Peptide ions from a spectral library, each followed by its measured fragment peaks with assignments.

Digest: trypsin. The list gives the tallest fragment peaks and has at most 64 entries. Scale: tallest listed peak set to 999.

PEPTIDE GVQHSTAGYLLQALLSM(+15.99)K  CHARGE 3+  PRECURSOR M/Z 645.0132
110.0710	131	H immonium
120.0811	604	?
129.0988	396	?
130.0797	149	?
132.0968	159	?
136.0754	517	Y immonium
143.1093	235	?
147.1126	228	y1
156.0828	158	?
159.0858	114	?
174.1576	151	?
185.1321	223	?
189.1232	116	?
197.1122	112	?
199.1669	244	?
201.1140	269	?
203.1026	253	?
214.1281	181	?
229.1298	279	?
242.1458	162	?
294.1550	147	?
342.1758	207	?
348.0955	181	?
381.1870	297	y3
400.2590	122	?
494.2674	202	y4
507.2714	164	?
515.2672	127	?
517.2598	198	?
517.3102	135	?
525.2768	136	?
535.2675	391	?
543.3124	124	?
545.2476	171	?
553.2795	605	?
563.2630	494	?
571.2899	237	?
573.3348	753	?
581.2742	990	?
591.2585	191	?
599.2843	999	?
607.3459	150	y5
609.2684	421	?
614.3837	121	y6-CH4SO
617.2925	135	?
627.2794	684	?
678.3860	335	y6
738.3541	237	b8
742.4415	144	y7-CH4SO
789.4171	207	y7-NH3
806.4398	279	y7
834.4557	724	?
843.3572	145	?
873.4232	319	a9
901.4142	743	b9
901.4193	118	?
919.5268	171	y8
933.4902	116	?
947.5410	344	?
1014.4946	576	b10
1057.5793	142	?
1075.5920	126	?
1101.5911	224	?
1118.6279	247	?
How sure: 0.99

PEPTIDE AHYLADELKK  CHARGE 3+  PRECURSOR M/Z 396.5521
102.0548	287	E immonium
110.0712	351	H immonium
120.0808	57	?
129.1018	999	y1-H2O
130.0858	196	y1-NH3
136.0768	752	Y immonium
147.1125	326	y1
159.0762	37	internal-AD-CO
166.0607	142	?
181.1085	207	a2
183.1132	64	?
187.0719	73	internal-AD
192.0767	251	?
197.1461	59	?
209.1034	788	b2
213.0873	33	?
217.0824	44	?
242.1867	124	internal-LK
245.0820	104	?
260.1969	110	?
264.6505	43	?
273.1349	90	internal-HY-CO
275.2077	259	y2
277.1539	66	internal-YL
279.1642	28	?
301.1295	116	internal-HY
312.1565	89	?
354.1595	32	b3-H2O
372.1667	746	b3
388.2938	243	y3
400.1713	35	?
414.2136	58	internal-HYL
429.1995	83	internal-LADE
442.2099	60	?
457.2562	275	a4
457.2600	64	?
463.2117	48	?
469.3801	42	?
485.2519	406	b4
499.3243	325	y4-H2O
499.3258	133	?
517.3344	192	y4
556.2928	181	b5
631.2338	160	?
632.3610	312	y5
671.3147	105	b6
703.3979	464	y6
816.4788	149	y7
988.5078	54	?
1186.6290	126	?
How sure: 0.99

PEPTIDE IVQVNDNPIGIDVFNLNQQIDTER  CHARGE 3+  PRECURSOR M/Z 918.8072
101.0691	255	?
110.0711	219	?
120.0798	695	F immonium
129.0979	285	?
136.0755	227	?
143.1083	159	?
175.1188	315	y1
183.1355	247	?
187.1109	189	?
228.1319	201	internal-VQ
262.1256	175	?
283.1132	165	?
286.1428	147	?
341.2144	387	b3
401.2394	120	?
405.2101	374	y3
421.2589	128	?
496.2773	197	internal-PIGID
505.2374	136	?
520.2360	421	y4
553.4445	330	?
633.3201	294	y5
637.4179	251	?
643.3467	129	?
737.3483	142	?
744.3603	147	y6-NH3
758.4060	135	?
761.3799	432	y6
766.3713	215	b7-NH3
783.3976	507	b7
801.3583	137	?
829.3524	134	?
842.5251	183	?
845.4338	154	?
872.4103	223	y7-NH3
879.5307	121	?
889.4362	389	y7
901.4378	157	?
932.4778	178	?
955.5979	196	?
986.4556	247	y8-NH3
1003.4820	999	y8
1038.5632	139	?
1045.5615	177	?
1050.5570	246	b10
1086.5345	168	?
1116.5752	430	y9
1137.6415	131	?
1157.5731	183	?
1201.6886	136	?
1208.6626	150	?
1213.5824	214	y10-NH3
1228.6112	162	?
1230.6072	619	y10
1278.6895	205	?
1360.6589	145	y11-NH3
1377.6807	481	y11
1509.8137	216	?
1591.7614	150	y13
1624.9442	155	?
1711.9329	156	?
1817.8953	119	?
1968.0455	199	?
2032.0472	170	?
How sure: 0.99

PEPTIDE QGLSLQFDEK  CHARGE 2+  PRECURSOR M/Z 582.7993
102.0540	177	E immonium
110.0711	268	?
120.0807	264	F immonium
129.0991	936	?
130.0764	196	?
136.0764	455	?
143.0945	131	?
147.1103	334	y1
156.1188	125	?
169.0968	164	?
171.0890	107	?
173.1243	197	?
175.1232	189	?
183.1342	219	?
185.1303	237	?
201.1234	115	?
213.1031	106	?
215.1330	134	?
217.1097	113	?
226.1286	87	?
230.1133	200	?
240.1446	94	?
244.1580	169	?
258.1425	173	y2-H2O
266.1293	99	?
276.1569	169	y2
282.1454	81	b3-NH3
305.1616	84	?
351.1642	100	?
369.1734	84	b4-NH3
391.1853	105	y3
409.2025	149	?
427.2131	349	?
437.1958	204	?
445.2231	360	?
455.2062	757	?
463.2332	152	?
467.2215	105	?
473.2172	999	?
483.1978	268	?
491.2278	501	?
501.2108	488	?
509.2355	122	?
519.2223	563	?
526.2836	105	?
538.2524	201	y4
547.2067	104	?
565.2587	216	?
609.3345	87	b6-H2O
619.3132	103	?
649.2753	121	y5-NH3
658.4128	96	?
666.3092	171	y5
687.3456	446	?
711.3621	264	?
779.3961	169	y6
821.4784	119	?
824.4406	106	?
866.4271	281	y7
871.4322	165	b8-H2O
936.5103	222	?
952.4691	101	?
1036.5321	118	y9
1146.5837	348	?
How sure: 0.99

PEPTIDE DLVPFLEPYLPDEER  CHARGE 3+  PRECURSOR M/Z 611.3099
104.0528	39	?
110.0713	64	?
115.0864	393	?
120.0807	257	F immonium
130.0685	163	?
136.0752	125	Y immonium
141.0770	56	?
143.0813	276	?
147.1127	43	?
149.0450	43	?
157.1089	58	y1-H2O
159.0914	291	?
175.1190	194	y1
186.0871	99	?
201.1226	251	a2
203.1035	49	?
207.1132	64	?
217.1339	114	?
219.1121	39	?
221.0848	71	?
229.1144	236	?
230.0764	139	?
233.1495	102	?
235.1073	58	?
245.1294	164	?
257.1344	113	?
257.1982	83	?
261.1425	87	?
281.0513	49	?
299.0878	126	?
301.1289	35	?
304.1624	48	y2
306.1455	66	?
332.1237	45	?
355.0711	280	?
358.1990	130	?
372.1542	39	?
399.2099	359	?
416.0365	41	?
433.2099	78	y3
446.1632	37	?
466.2470	45	?
474.2139	46	?
487.2537	142	internal-PFLE
498.2784	262	?
548.2317	62	y4
623.3502	64	?
629.3199	630	?
645.2830	467	y5
711.1351	347	?
728.3878	241	?
785.4086	999	?
937.4683	111	?
971.4882	404	?
1018.4849	330	y8
1085.5316	335	?
1147.5330	74	y9
1156.5662	394	?
1210.5574	78	?
1227.6066	187	?
1227.6113	165	?
1260.6095	61	y10
1374.6804	88	?
1461.6964	80	?
How sure: 0.99

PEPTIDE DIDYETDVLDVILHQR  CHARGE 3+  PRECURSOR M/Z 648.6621
102.0616	168	?
110.0698	92	H immonium
120.0804	356	?
130.0743	103	?
136.0754	264	Y immonium
141.1021	48	?
143.1175	136	?
147.1131	126	?
159.0911	81	?
163.0756	46	?
166.0895	60	?
173.1188	106	?
175.1189	127	y1
180.1026	45	?
182.0837	193	?
187.0920	83	?
201.1214	999	a2
211.1433	57	?
213.1240	107	?
216.1086	96	?
229.1189	190	b2
233.1653	51	?
242.1506	116	?
244.1341	157	?
251.1021	185	?
261.1597	56	?
265.1342	84	?
268.1661	36	?
272.1548	134	?
279.0982	88	?
288.2023	40	?
295.1631	75	?
303.1774	61	y2
328.1122	38	internal-ETD-H2O
344.1438	102	b3
346.1264	44	internal-ETD
368.6933	41	?
400.2112	35	?
408.1393	52	internal-DYE
434.2161	59	?
440.2333	95	y3
504.2283	55	?
511.2355	77	?
511.2837	120	?
529.2485	125	?
539.2322	109	?
544.2693	57	?
553.3188	143	y4
553.4194	136	?
557.2614	175	?
561.2701	121	?
569.3235	183	?
575.2568	127	?
586.3181	252	?
597.3188	155	?
603.2690	150	?
614.3350	146	?
617.3051	80	?
632.3461	142	?
764.4034	174	?
785.4495	132	?
880.5061	331	y7
993.5842	355	y8
1207.6805	121	y10
How sure: 0.99